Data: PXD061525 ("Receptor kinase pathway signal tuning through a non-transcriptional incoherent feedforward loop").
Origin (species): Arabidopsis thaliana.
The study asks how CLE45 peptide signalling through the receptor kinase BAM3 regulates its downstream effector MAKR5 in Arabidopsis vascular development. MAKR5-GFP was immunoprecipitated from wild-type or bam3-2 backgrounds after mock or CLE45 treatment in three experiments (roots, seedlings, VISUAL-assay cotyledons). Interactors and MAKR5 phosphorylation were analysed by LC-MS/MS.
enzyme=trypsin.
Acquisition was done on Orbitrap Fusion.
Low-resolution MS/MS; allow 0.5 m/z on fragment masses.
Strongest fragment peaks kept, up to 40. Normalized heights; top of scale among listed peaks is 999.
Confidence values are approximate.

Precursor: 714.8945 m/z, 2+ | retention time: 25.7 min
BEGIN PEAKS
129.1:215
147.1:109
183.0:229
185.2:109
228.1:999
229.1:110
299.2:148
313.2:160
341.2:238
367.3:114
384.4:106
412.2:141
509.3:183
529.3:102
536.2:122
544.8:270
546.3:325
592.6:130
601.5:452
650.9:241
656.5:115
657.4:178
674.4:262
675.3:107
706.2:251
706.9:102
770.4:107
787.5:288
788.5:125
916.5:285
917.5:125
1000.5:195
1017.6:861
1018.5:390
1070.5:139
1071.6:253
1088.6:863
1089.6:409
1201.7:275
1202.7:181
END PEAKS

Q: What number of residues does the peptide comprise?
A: 14 residues long.

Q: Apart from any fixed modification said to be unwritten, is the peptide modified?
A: Negative.

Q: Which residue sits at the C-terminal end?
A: Lysine [K].

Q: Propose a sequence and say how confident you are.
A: GAVLATELKNNGNK
P(correct): 0.99

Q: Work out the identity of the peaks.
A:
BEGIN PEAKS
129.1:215 b2 or y1-H2O
147.1:109 y1
183.0:229 ?
185.2:109 ?
228.1:999 b3
229.1:110 ?
299.2:148 ?
313.2:160 a4
341.2:238 b4
367.3:114 ?
384.4:106 a5
412.2:141 b5
509.3:183 y9^2
529.3:102 y5-NH3
536.2:122 ?
544.8:270 y10^2
546.3:325 y5
592.6:130 ?
601.5:452 y11^2
650.9:241 y12^2
656.5:115 ?
657.4:178 y6-NH3
674.4:262 y6
675.3:107 y6 M+1
706.2:251 parent-H2O^2
706.9:102 ?
770.4:107 y7-NH3
787.5:288 y7
788.5:125 y7 M+1
916.5:285 y8
917.5:125 y8 M+1
1000.5:195 y9-NH3
1017.6:861 y9
1018.5:390 y9 M+1
1070.5:139 y10-H2O
1071.6:253 y10-NH3
1088.6:863 y10
1089.6:409 y10 M+1
1201.7:275 y11
1202.7:181 y11 M+1
END PEAKS

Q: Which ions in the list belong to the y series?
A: y1, y5, y6, y7, y8, y9, y10, y11 and y12.